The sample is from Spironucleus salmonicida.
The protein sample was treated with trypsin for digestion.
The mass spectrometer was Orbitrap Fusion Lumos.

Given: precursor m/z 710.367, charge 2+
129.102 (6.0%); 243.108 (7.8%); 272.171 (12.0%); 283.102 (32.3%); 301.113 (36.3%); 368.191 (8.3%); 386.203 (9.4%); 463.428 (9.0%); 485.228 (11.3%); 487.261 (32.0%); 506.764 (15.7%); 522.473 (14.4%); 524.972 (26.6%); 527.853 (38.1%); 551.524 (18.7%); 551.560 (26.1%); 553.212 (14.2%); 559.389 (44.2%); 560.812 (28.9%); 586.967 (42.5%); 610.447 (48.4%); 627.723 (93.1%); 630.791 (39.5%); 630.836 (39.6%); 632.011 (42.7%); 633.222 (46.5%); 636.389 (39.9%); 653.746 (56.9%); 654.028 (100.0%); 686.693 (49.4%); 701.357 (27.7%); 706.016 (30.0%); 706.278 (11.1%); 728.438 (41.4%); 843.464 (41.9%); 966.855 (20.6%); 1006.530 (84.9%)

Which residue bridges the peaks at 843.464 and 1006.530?
For a gap of 163.066, the match is tyrosine (Y), with residue mass 163.063.

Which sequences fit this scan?
EGNIYDKLSQPR 0.99

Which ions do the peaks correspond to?
272.171 y2, 283.102 b3-H2O, 301.113 b3, 487.261 y4, 701.357 precursor-H2O 2+, 728.438 y6, 843.464 y7, 1006.530 y8

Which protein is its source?
Uncharacterized protein (SS50377_18671, V6LBN3), residues 151 to 162.

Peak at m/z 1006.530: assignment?
The m/z 1006.530 peak is y8, meaning the last 8 residues (YDKLSQPR), charge 1+.